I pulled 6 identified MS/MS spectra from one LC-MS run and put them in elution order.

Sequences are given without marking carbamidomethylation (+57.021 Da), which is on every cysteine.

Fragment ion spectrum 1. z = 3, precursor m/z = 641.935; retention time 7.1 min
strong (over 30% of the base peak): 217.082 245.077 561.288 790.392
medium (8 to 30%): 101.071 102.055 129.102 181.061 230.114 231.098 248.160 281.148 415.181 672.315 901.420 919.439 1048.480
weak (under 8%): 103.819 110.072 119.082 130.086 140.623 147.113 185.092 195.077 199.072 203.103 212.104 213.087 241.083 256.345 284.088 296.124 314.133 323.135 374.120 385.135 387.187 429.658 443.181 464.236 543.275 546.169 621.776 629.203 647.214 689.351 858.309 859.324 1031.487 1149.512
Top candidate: DEEGDTQTEETQPSETK (prob. 99%)
Fragment matches:
mz,ion
101.071,Q immonium
102.055,E immonium
129.102,y1-H2O
130.086,y1-NH3
147.113,y1
185.092,int. PS
203.103,int. TE-CO
212.104,int. TQ-H2O
213.087,int. TE-H2O
217.082,a2
230.114,int. TQ
231.098,int. TE
245.077,b2
248.160,y2
281.148,y5²⁺
296.124,int. PSE-H2O
314.133,int. PSE
374.120,b3
387.187,y7-NH3²⁺
415.181,int. PSET
464.236,y4
543.275,y5-H2O
546.169,b5
561.288,y5
629.203,b6-H2O
647.214,b6
672.315,y6-NH3
689.351,y6
790.392,y7
858.309,b8-H2O
901.420,y8-H2O
919.439,y8
1048.480,y9

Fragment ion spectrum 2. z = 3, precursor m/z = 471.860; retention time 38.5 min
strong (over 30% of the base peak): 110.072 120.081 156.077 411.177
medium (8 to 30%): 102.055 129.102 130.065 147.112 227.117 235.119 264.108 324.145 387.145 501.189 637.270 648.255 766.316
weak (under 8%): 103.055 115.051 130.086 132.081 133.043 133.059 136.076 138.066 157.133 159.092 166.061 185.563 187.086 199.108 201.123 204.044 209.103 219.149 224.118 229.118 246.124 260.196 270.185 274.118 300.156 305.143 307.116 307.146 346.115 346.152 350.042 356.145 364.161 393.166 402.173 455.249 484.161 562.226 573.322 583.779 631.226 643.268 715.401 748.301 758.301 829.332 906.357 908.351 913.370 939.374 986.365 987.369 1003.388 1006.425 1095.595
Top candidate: SWHPEEFNCAH (prob. 99%)
Fragment matches:
mz,ion
102.055,E immonium
110.072,H immonium
120.081,F immonium
133.043,C(cam) immonium
138.066,y1-H2O
156.077,y1
159.092,W immonium
209.103,y2-H2O
227.117,y2
235.119,int. HP
246.124,a2
274.118,b2
324.145,int. WH
346.115,int. NCA
346.152,int. HPE-H2O
356.145,int. PEE
364.161,int. HPE
387.145,y3
393.166,b3-H2O
411.177,b3
484.161,y4-NH3
501.189,y4
631.226,y5-NH3
637.270,b5
648.255,y5
748.301,b6-H2O
766.316,b6
913.370,b7
986.365,y8-NH3
987.369,y8-NH3+i
1003.388,y8

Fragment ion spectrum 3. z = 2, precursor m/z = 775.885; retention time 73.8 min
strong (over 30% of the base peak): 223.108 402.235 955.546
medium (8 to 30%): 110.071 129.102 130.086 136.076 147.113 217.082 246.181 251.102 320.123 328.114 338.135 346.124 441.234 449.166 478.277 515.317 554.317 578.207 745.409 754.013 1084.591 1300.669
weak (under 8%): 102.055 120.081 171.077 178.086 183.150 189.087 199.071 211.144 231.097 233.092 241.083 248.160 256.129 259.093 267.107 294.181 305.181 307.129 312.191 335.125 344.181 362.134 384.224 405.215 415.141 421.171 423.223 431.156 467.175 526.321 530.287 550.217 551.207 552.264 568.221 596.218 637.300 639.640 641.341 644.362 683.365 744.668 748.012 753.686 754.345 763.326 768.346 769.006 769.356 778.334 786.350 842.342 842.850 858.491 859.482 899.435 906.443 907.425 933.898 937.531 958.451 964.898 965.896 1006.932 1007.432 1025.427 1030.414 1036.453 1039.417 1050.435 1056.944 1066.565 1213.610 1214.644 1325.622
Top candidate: SYSEEPITEIPGTK (prob. 99%)
Fragment matches:
mz,ion
102.055,E immonium
129.102,y1-H2O
130.086,y1-NH3
136.076,Y immonium
147.113,y1
183.150,int. PI-CO
189.087,int. SE-CO
199.071,int. SE-H2O
211.144,int. PI
217.082,int. SE
223.108,a2
231.097,int. TE
233.092,b2-H2O
241.083,int. EE-H2O
248.160,y2
251.102,b2
256.129,int. PGT
259.093,int. EE
294.181,int. PIT-H2O
305.181,y3
312.191,int. PIT
320.123,b3-H2O
328.114,int. SEE-H2O
338.135,b3
344.181,int. ITE
346.124,int. SEE
384.224,y4-H2O
402.235,y4
441.234,int. EPIT
449.166,b4-H2O
467.175,b4
478.277,y9²⁺
515.317,y5
554.317,int. PITEI
568.221,a5
578.207,b5-H2O
596.218,b5
644.362,y6
745.409,y7
858.491,y8
937.531,y9-H2O
955.546,y9
1036.453,b9
1066.565,y10-H2O
1084.591,y10
1300.669,y12

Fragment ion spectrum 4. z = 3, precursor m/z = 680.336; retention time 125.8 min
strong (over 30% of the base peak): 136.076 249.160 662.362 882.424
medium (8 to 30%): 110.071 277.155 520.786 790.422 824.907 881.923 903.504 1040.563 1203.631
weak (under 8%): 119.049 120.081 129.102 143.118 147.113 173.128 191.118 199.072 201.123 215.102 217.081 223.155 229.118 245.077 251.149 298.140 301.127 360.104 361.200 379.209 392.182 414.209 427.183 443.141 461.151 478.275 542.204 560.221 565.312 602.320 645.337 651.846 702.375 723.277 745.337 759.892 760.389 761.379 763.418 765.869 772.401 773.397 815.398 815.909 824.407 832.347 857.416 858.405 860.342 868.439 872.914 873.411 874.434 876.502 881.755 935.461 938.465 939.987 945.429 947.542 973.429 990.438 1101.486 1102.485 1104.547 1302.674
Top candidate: YLDEDTVYHLQPSGRFV (prob. 99%)
Fragment matches:
mz,ion
110.071,H immonium
120.081,F immonium
136.076,Y immonium
173.128,int. TV-CO
199.072,int. DT-H2O
201.123,int. TV
217.081,int. DT
223.155,int. HL-CO
229.118,int. LD
245.077,int. DE
249.160,a2
251.149,int. HL
277.155,b2
301.127,int. YH
360.104,int. DED
361.200,int. GRF
379.209,int. HLQ
392.182,b3
461.151,int. DEDT
478.275,y4
520.786,y9²⁺
565.312,y5
602.320,y10²⁺
645.337,y6-NH3
651.846,y11²⁺
662.362,y6
702.375,y12²⁺
759.892,y13²⁺
760.389,y13²⁺+i
772.401,y7-H2O
773.397,y7-NH3
790.422,y7
815.398,y14-H2O²⁺
824.407,y14²⁺
824.907,y14²⁺+i
872.914,y15-H2O²⁺
873.411,y15-NH3²⁺
881.923,y15²⁺
882.424,y15²⁺+i
903.504,y8
938.465,y16²⁺
1040.563,y9
1203.631,y10

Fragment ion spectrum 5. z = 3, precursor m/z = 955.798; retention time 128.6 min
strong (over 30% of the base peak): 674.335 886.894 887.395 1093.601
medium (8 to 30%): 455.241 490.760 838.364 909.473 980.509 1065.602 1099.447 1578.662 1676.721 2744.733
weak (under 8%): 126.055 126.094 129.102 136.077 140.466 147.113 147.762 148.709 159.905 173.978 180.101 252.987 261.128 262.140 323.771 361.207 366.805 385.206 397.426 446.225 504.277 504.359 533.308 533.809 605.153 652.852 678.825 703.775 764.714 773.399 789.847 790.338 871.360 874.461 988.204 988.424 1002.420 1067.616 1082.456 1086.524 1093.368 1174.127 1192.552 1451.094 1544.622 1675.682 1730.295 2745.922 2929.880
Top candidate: PDAARAIVDALPPPCESACTVPTDVDK (prob. 90%)
Fragment matches:
mz,ion
129.102,y1-H2O
147.113,y1
262.140,y2
361.207,y3
455.241,b9²⁺
490.760,b10²⁺
674.335,y6
773.399,y7
789.847,y14²⁺
838.364,y15²⁺
874.461,y8
886.894,y16²⁺
887.395,y16²⁺+i
909.473,b9
980.509,b10
1065.602,a11
1093.601,b11
1192.552,y11
1578.662,y14

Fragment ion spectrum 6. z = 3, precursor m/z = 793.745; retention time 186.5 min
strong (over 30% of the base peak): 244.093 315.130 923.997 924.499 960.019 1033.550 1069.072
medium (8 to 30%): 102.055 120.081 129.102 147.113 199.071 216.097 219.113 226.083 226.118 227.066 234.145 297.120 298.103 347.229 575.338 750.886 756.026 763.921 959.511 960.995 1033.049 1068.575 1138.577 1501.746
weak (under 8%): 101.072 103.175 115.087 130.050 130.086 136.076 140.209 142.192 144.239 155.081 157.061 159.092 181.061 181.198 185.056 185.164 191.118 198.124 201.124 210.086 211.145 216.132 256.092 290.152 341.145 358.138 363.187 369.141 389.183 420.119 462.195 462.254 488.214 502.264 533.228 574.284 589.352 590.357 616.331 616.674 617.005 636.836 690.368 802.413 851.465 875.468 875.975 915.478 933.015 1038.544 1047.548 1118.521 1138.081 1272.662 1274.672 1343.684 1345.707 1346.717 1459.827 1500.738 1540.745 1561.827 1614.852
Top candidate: NEAFAPQYLAVERSLDLDISK (prob. 99%)
Fragment matches:
mz,ion
101.072,Q immonium
102.055,E immonium
120.081,F immonium
129.102,y1-H2O
130.086,y1-NH3
136.076,Y immonium
147.113,y1
191.118,int. AF-CO
198.124,int. PQ-CO
201.124,int. SL
216.097,a2
216.132,y2-H2O
219.113,int. AF
226.083,b2-H2O
226.118,int. PQ
227.066,b2-NH3
234.145,y2
244.093,b2
290.152,int. AFA
297.120,b3-H2O
298.103,b3-NH3
315.130,b3
347.229,y3
389.183,int. PQY
462.195,b4
462.254,y4
502.264,int. PQYL
533.228,b5
575.338,y5
690.368,y6
875.468,y15²⁺
875.975,y15²⁺+i
915.478,y16-NH3²⁺
923.997,y16²⁺
924.499,y16²⁺+i
959.511,y17²⁺
960.019,y17²⁺+i
1033.049,y18²⁺
1033.550,y18²⁺+i
1068.575,y19²⁺
1069.072,y19²⁺+i
1274.672,y11
1345.707,y12
1346.717,y12+i

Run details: Sample origin: Homo sapiens. The sample: method: Q Exactive, LC-MS/MS. For these spectra the fragmentation method was HCD.